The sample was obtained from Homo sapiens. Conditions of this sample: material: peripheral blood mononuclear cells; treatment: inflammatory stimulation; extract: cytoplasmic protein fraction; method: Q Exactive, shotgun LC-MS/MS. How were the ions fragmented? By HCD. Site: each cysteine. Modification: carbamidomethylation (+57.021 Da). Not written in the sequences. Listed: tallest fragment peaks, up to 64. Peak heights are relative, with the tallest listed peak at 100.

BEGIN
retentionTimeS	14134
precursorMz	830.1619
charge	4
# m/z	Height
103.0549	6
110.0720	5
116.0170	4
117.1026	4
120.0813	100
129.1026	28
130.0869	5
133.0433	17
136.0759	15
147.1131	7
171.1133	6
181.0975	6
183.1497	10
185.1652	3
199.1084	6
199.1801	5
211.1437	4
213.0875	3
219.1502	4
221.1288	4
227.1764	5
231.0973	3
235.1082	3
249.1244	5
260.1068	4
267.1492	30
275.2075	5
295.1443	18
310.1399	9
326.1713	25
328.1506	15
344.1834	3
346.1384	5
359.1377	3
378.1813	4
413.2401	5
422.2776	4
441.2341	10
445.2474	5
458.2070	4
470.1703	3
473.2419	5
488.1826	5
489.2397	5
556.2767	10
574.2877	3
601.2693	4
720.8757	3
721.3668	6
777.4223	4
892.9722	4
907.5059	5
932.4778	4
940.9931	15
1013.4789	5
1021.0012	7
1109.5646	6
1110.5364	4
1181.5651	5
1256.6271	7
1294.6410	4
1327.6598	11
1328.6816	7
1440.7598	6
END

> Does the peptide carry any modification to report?
No modification to report.

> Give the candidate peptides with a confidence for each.
FFYPLDFTFVCPTEIIAFSDRAEEFKK (confidence 99%)

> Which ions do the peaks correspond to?
120.0813 (Imm-F) | 129.1026 (y1-H2O) | 130.0869 (y1-NH3) | 133.0433 (Imm-C(cam)) | 136.0759 (Imm-Y) | 147.1131 (y1) | 171.1133 (internal PT-CO) | 181.0975 (internal PT-H2O) | 183.1497 (internal PL-CO) | 199.1084 (internal PT) | 199.1801 (internal II-CO) | 211.1437 (internal PL) | 213.0875 (internal TE-H2O) | 221.1288 (internal FT-CO) | 227.1764 (internal II) | 231.0973 (internal TE) | 235.1082 (internal FS) | 249.1244 (internal FT) | 260.1068 (internal VC) | 267.1492 (a2) | 275.2075 (y2) | 295.1443 (b2) | 310.1399 (internal PTE-H2O) | 326.1713 (internal PLD) | 328.1506 (internal PTE) | 344.1834 (internal TEI) | 359.1377 (internal CPT) | 422.2776 (y3) | 441.2341 (internal PTEI) | 445.2474 (y7-H2O++) | 458.2070 (b3) | 473.2419 (internal PLDF) | 488.1826 (internal CPTE) | 574.2877 (internal PLDFT) | 720.8757 (y12++) | 777.4223 (y13++) | 907.5059 (y7) | 932.4778 (y16-NH3++) | 940.9931 (y16++) | 1013.4789 (b8-H2O) | 1021.0012 (y17++) | 1109.5646 (y9) | 1256.6271 (y10) | 1327.6598 (y11) | 1440.7598 (y12)

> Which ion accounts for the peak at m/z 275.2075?
m/z 275.2075 represents y2, namely the last 2 residues (KK), charge 1+.

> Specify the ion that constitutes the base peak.
m/z 120.0813 is assigned as Imm-F, that is, the immonium ion of phenylalanine.

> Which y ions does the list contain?
y1, y2, y3, y7, y9, y10, y11, y12, y13, y16 and y17.